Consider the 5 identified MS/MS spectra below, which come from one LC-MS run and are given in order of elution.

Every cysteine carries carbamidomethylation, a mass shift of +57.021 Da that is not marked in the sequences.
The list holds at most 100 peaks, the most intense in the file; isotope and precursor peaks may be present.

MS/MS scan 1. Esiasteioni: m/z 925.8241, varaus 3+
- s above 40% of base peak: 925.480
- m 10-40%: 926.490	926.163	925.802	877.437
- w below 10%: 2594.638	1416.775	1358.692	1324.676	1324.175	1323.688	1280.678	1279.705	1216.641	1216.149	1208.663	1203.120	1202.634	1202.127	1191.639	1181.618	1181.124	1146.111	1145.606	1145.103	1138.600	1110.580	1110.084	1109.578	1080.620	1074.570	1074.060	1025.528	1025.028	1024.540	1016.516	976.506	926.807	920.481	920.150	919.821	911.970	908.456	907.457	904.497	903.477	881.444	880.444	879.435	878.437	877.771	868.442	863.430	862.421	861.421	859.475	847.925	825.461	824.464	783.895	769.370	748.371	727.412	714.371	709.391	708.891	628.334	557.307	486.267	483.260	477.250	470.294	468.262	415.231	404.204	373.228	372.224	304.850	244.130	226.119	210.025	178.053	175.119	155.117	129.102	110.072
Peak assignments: y3 +PQK at 372.224; y7 at 824.464; y10 +GAK at 1080.620; y11 +Q at 1208.663; y12 +A at 1279.705; y13 +H at 1416.775; y13++ at 708.891; y20++ at 1074.060; y21++ +A at 1109.578; y22++ +A at 1145.103; y24++ +AA at 1216.149; y27++ +SGA at 1323.688; b5 at 415.231; b6 +A at 486.267; b7 +A at 557.307; b8 +A at 628.334; b9 +V at 727.412; b15 at 1358.692; b16++ +H at 748.371; b17++ +A at 783.895; b18++ +Q at 847.925; b20++ +GA at 911.970; b22++ +KP at 1024.540; b25++ +QVQ at 1202.127; y1-H2O at 129.102; y4-NH3 at 483.260; y11-NH3 at 1191.639; b6-H2O at 468.262; p-NH3+++ at 919.821; internal PQ at 226.119; imm(H) at 110.072; y3 13C at 373.228; y13++ 13C at 709.391; y7 13C at 825.461; p-NH3+++ 13C at 920.150; p-NH3+++ 13C2 at 920.481; y20++ 13C at 1074.570; y21++ 13C at 1110.084; y21++ 13C2 at 1110.580; y22++ 13C at 1145.606; y22++ 13C2 at 1146.111; b25++ 13C at 1202.634; y24++ 13C at 1216.641
First choice: KSGAAAAAVTTETAQHAQGAKPQVQPQK picked at isotope +1 0.90
Mods: none
Theoretical neutral mass: 2773.4471 Da
Source protein: Ferrochelatase, mitochondrial (FECH, P22830)
Species: Homo sapiens
Order not shown by the fragments: S2-A4, T10-Q15, G19-A20, Q23-Q25, P26-K28

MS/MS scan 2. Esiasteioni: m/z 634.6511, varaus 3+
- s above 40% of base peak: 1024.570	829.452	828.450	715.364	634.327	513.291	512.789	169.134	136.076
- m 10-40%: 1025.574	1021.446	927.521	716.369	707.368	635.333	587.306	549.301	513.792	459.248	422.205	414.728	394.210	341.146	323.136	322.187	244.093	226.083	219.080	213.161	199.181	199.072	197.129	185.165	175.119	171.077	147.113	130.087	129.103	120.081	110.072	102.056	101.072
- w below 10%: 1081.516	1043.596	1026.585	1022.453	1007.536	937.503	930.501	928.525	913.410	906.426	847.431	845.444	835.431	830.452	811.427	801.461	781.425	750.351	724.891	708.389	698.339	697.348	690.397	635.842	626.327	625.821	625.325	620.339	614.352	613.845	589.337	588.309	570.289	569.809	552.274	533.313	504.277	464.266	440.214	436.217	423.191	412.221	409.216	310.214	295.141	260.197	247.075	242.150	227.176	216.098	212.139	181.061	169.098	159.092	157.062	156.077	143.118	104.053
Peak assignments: y1 +R at 175.119; y2 +F at 322.187; y3 +H at 459.248; y4 +Q at 587.306; y5 +Q at 715.364; y6 +L at 828.450; y6++ at 414.728; y7 +V at 927.521; y7++ at 464.266; y8 +P at 1024.570; y8++ at 512.789; y9++ +N at 569.809; y5-NH3 at 698.339; y6-NH3 at 811.427; y8-NH3 at 1007.536; y8-NH3++ at 504.277; y10-H2O++ at 625.325; y10-NH3++ at 625.821; internal PVL at 310.214; internal ENP-H2O at 323.136; internal ENP at 341.146; internal ENPV at 440.214; imm(Q) at 101.072; imm(E) at 102.056; imm(H) at 110.072; imm(F) at 120.081; y8++ 13C at 513.291; y8++ 13C2 at 513.792; y4 13C at 588.309; y10-NH3++ 13C at 626.327; y5 13C at 716.369; y6 13C at 829.452; y6 13C2 at 830.452; y7 13C at 928.525; y8 13C at 1025.574; y8 13C2 at 1026.585
First choice: (+42.01)-RSDSFENPVLQQHFR 0.90
Mods: acetylation on the N-terminus
Theoretical neutral mass: 1900.9180 Da
Source protein: X-ray repair cross-complementing protein 6 (XRCC6, P12956)
Species: Homo sapiens
Order not shown by the fragments: R1-E6

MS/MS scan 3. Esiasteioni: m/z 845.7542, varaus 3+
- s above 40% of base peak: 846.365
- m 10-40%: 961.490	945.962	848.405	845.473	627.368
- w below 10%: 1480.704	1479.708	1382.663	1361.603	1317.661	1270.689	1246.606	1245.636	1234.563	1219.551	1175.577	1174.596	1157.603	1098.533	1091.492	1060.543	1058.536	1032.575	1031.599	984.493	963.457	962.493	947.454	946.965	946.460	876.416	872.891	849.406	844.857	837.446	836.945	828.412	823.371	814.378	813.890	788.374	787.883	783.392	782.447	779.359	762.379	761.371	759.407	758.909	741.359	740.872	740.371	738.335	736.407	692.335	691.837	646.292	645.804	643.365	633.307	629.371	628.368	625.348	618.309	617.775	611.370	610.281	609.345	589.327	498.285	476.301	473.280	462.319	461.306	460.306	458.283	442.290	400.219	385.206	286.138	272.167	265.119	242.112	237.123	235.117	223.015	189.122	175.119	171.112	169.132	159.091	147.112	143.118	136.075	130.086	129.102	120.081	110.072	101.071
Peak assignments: y1 +R at 175.119; y4 +GLQ at 473.280; y5 +C at 633.307; y7 +GA at 761.371; y8 +S at 848.405; y9 +L at 961.490; y10 +V at 1060.543; y11 +N at 1174.596; y12 +A at 1245.636; b7 at 876.416; b8 +S at 963.457; b9 +Q at 1091.492; b10 +Q at 1219.551; b10++ at 610.281; b11++ +A at 645.804; b13++ +AN at 738.335; b14++ +V at 787.883; b14-NH3++ at 779.359; imm(Q) at 101.071; imm(F) at 120.081; y7 13C at 762.379; y8 13C at 849.406; y9 13C at 962.493
First choice: FRELSENSQQAANVLSGACGLQR 0.99
Mods: only the fixed ones
Theoretical neutral mass: 2534.2296 Da
Source protein: Acyl-coenzyme A synthetase ACSM2A, mitochondrial (ACSM2A, Q08AH3)
Species: Homo sapiens
Order not shown by the fragments: F1-N7, G17-A18, G20-Q22

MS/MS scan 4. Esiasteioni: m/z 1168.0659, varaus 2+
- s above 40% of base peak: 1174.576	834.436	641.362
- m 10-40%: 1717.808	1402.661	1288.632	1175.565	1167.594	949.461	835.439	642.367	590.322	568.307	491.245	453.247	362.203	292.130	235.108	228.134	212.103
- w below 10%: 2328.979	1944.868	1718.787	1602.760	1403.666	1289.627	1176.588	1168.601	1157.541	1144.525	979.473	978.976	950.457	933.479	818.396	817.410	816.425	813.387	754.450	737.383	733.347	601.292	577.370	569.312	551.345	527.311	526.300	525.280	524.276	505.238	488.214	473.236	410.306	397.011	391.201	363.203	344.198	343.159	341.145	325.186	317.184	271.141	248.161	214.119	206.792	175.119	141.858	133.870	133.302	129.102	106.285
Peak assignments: y2 +TK at 248.161; y3 +N at 362.203; y4 +E at 491.245; y5 +V at 590.322; y6 +F at 737.383; y7 +P at 834.436; y8 +D at 949.461; y10 +PQ at 1174.576; y11 +N at 1288.632; y12 +N at 1402.661; y14 +SL at 1602.760; y15 +D at 1717.808; b2 +SF at 235.108; b3 +G at 292.130; b4 +V at 391.201; b5 +N at 505.238; b7 +ID at 733.347; b9 +SL at 933.479; y1-H2O at 129.102; y3-H2O at 344.198; y4-H2O at 473.236; y7-H2O at 816.425; y7-NH3 at 817.410; y10-NH3 at 1157.541; b5-NH3 at 488.214; b6-NH3 at 601.292; b11-NH3 at 1144.525; a4 at 363.203; internal NP at 212.103; internal VN at 214.119; internal NI at 228.134; internal GVN at 271.141; internal PQD at 341.145; internal NID at 343.159; y7 13C at 835.439; y8 13C at 950.457; y11 13C at 1289.627; y12 13C at 1403.666
First choice: SFGVNIDSLNNPQDPFVENTK 0.99
Mods: none
Theoretical neutral mass: 2334.1128 Da
Source protein: Cytochrome P450 3A4 (CYP3A4, P08684)
Species: Homo sapiens
Order not shown by the fragments: S1-F2, S8-L9, P12-Q13, T20-K21

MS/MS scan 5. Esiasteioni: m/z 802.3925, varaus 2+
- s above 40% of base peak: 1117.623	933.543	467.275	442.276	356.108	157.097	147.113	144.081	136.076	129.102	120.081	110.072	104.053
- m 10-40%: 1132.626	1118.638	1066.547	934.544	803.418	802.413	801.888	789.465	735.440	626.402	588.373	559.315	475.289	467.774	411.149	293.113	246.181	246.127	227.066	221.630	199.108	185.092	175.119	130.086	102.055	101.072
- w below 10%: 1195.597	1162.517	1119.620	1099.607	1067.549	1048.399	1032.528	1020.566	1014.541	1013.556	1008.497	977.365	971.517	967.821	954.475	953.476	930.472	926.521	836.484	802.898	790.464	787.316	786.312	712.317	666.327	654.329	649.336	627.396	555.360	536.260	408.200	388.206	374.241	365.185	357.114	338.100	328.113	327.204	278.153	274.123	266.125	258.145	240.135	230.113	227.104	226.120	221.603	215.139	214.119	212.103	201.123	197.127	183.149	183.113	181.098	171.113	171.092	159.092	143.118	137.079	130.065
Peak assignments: y1 +K at 147.113; y2 +V at 246.181; y3 +Q at 374.241; y4 +T at 475.289; y5 +L at 588.373; y6 +F at 735.440; y7 +T at 836.484; y8 +P at 933.543; y8++ at 467.275; y9 +S at 1020.566; y10 +P at 1117.623; y10++ at 559.315; b2 +(-17.03)-QD at 227.066; b3 +E at 356.108; y1-H2O at 129.102; y1-NH3 at 130.086; y10-H2O at 1099.607; b3-H2O at 338.100; a3 at 328.113; imm(Q) at 101.072; imm(E) at 102.055; imm(M) at 104.053; imm(F) at 120.081; b3 13C at 357.114; y8++ 13C at 467.774; y8 13C at 934.544
First choice: (-17.03)-QDEMPSPTFLTQVK 0.90
Mods: cyclisation to pyroglutamate on the N-terminus
Theoretical neutral mass: 1602.7600 Da
Source protein: Apolipoprotein C-II (APOC2, P02655)
Species: Homo sapiens
Order not shown by the fragments: Q1-D2

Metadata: Taxon: Homo sapiens. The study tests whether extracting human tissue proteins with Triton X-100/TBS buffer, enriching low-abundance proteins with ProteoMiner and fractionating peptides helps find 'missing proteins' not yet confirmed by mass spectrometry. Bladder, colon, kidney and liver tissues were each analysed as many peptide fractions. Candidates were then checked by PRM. Experimental condition: material: liver tissue; method: LC-MS/MS, Q Exactive HF. For these spectra the fragmentation method was HCD.